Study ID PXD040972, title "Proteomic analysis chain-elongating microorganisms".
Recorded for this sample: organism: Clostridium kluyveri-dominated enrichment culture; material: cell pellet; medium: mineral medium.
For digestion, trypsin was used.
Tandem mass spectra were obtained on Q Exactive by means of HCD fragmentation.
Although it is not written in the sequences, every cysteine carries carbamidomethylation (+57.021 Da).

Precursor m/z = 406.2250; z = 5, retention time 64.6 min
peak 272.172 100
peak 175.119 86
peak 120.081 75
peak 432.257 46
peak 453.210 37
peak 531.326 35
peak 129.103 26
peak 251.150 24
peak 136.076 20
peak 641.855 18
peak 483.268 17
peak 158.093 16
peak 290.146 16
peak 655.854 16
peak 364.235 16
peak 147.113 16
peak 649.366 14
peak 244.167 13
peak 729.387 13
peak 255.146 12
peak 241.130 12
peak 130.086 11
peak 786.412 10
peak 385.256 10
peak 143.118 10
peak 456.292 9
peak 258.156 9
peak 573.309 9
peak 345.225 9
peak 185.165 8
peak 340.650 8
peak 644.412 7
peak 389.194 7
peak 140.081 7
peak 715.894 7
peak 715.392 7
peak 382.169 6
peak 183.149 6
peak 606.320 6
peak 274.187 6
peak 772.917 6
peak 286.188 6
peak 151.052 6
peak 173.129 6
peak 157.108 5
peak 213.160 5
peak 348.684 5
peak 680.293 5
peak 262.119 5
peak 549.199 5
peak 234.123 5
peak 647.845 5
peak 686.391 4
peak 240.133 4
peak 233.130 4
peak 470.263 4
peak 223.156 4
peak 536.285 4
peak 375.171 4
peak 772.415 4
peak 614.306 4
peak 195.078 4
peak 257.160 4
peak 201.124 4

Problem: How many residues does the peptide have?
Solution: 18 residues.

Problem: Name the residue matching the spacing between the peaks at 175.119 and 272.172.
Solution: A difference of 97.053 is observed; it matches proline (P), residue mass 97.053.

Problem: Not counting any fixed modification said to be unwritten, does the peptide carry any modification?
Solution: Nope.

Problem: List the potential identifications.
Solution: TRPQMSTVRPGVFNALPR
Probability correct: 0.99

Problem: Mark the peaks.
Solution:
120.081	imm(F)
157.108	y1-H2O
158.093	y1-NH3
173.129	int. TV-CO
175.119	y1
201.124	int. TV
233.130	b4-H2O²⁺
234.123	int. FN-CO
241.130	b2-NH3
255.146	y2-NH3
258.156	b2
262.119	int. FN
272.172	y2
385.256	y3
456.292	y4
483.268	b4
606.320	b11²⁺
614.306	b5
655.854	b12²⁺
729.387	b13²⁺
772.917	y14²⁺
786.412	b14²⁺

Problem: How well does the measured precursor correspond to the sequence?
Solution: m/z (calc) = 406.2252; error = -0.4 ppm.

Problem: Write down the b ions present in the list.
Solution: b2, b4, b5, b11, b12, b13 and b14.